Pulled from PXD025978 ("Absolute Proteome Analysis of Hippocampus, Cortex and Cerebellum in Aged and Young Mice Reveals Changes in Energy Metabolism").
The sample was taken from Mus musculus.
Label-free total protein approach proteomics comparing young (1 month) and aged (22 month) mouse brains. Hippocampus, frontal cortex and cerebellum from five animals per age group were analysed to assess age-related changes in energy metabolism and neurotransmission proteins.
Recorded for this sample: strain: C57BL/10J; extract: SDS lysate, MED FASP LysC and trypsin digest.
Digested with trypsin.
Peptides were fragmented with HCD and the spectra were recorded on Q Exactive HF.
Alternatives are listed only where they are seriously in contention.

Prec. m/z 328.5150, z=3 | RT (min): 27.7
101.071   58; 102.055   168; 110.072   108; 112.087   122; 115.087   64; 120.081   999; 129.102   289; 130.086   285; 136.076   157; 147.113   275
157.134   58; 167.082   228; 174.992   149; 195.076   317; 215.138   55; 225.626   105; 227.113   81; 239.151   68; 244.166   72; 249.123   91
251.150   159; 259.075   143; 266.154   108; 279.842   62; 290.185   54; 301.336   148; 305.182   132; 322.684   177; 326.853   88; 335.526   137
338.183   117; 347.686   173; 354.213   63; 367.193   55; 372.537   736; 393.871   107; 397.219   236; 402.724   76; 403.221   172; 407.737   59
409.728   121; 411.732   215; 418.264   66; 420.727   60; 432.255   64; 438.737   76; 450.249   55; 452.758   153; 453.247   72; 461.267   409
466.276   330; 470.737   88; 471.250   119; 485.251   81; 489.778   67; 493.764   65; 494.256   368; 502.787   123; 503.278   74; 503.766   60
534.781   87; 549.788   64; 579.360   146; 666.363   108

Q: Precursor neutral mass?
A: In daltons, 982.523, from (m/z − 1.00728) × 3.

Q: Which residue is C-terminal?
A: Lysine, symbol K.

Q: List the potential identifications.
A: {"FEGAIYRK": "99%"}

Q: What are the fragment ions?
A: {"147.113": "y1", "466.276": "y3", "579.360": "y4", "290.185": "y4(2+)", "354.213": "y6(2+)", "129.102": "y1-H2O", "130.086": "y1-NH3", "409.728": "y7-H2O(2+)", "249.123": "a2", "102.055": "E immonium", "112.087": "R-NH3 immonium", "120.081": "F immonium", "136.076": "Y immonium"}

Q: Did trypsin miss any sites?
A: 1, after R7.